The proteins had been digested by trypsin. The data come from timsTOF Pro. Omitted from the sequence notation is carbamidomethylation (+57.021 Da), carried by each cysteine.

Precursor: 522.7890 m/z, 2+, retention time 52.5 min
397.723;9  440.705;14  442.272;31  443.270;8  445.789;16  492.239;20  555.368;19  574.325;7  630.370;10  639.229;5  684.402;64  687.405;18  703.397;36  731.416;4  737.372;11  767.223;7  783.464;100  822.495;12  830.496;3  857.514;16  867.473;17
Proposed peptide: NFVEIPVAR [near certain, 98%]
Modifications: none | Precursor mass error: -12.4 ppm | Explained intensity: 50% | Neutral mass: 1043.563 Da | Stretches of unproven order: N1-F2, P6-R9
Assigned peaks: 442.272 [y(4)]; 555.368 [y(5)]; 684.402 [y(6)]; 783.464 [y(7)]